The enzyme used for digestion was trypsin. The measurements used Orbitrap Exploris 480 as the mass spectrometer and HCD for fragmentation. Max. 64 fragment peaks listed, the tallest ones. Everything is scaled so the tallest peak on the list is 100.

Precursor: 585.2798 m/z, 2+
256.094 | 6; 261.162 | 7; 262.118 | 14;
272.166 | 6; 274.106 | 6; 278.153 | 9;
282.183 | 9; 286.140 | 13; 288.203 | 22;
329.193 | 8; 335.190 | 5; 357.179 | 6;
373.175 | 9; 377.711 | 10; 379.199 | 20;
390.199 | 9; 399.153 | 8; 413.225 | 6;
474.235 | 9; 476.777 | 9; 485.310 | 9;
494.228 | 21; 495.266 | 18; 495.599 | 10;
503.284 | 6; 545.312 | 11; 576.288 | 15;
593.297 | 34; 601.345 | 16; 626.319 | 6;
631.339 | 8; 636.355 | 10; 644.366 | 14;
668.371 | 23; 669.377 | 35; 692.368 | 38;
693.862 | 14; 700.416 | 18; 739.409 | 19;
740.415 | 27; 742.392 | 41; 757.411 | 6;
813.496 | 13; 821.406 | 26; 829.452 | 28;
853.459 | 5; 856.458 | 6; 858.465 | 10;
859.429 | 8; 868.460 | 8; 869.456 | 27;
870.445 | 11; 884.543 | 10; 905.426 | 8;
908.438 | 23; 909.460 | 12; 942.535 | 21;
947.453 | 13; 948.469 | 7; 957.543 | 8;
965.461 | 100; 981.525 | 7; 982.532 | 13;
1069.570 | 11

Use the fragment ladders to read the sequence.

With a charge of 2+, the precursor at m/z 585.2798 amounts to 1168.545 Da as a neutral molecule.

Stepping through the y ions from the C-terminus, beginning from water plus a proton (19.018):
y2 278.153: +259.135 = possibly K + M (order not shown)
y3 379.199: +101.046 = T
y4 494.228: +115.029 = D
y5 593.297: +99.069 = V
y6 692.368: +99.071 = V
y7 821.406: +129.038 = E
y8 908.438: +87.032 = S
y9 965.461: +57.023 = G
Between the last y ion and the whole peptide (MH+): 204.09 = possibly F + G (order not shown)

Putting the steps together: <204.09>GSEVVDT<259.135>. This is not a full sequence.

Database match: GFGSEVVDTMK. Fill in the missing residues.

GF weighs 204.090, for the gap of 204.09.
MK weighs 259.135, for the gap of 259.135.
The whole peptide comes to 1168.543 Da, against 1168.545 measured.

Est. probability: 99%
Ions assigned: 262.118 -> b3, 278.153 -> y2, 379.199 -> y3, 494.228 -> y4, 593.297 -> y5, 692.368 -> y6, 821.406 -> y7, 908.438 -> y8, 947.453 -> y9-H2O, 965.461 -> y9